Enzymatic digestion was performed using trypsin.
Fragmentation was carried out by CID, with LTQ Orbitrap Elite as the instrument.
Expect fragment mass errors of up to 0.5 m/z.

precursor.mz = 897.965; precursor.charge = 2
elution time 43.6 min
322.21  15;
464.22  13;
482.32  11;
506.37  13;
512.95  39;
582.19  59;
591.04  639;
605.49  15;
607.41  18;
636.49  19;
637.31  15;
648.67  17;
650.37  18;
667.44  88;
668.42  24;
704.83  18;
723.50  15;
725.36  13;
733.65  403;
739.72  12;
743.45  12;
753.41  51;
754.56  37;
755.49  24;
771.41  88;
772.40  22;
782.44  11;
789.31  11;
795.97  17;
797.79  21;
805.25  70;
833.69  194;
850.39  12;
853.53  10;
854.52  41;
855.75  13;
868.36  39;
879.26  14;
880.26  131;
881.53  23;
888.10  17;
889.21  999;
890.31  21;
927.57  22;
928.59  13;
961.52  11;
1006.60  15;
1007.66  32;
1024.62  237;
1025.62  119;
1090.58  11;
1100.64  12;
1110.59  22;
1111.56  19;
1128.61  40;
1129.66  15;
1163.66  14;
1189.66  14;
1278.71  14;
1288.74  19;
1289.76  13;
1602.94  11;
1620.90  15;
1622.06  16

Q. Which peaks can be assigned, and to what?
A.
512.95,y10++
591.04,y11++
667.44,y7
668.42,y7 isotope
733.65,y14++
753.41,b7-H2O
771.41,b7
772.40,b7 isotope
833.69,y16++
868.36,b8
889.21,precursor-H2O++
927.57,y9
928.59,y9 isotope
1007.66,y10-NH3
1024.62,y10
1025.62,y10 isotope
1110.59,b10-H2O
1128.61,b10
1129.66,b10 isotope

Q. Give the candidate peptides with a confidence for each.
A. EAEGLDRPPYPGPLGAR (secure, 99%)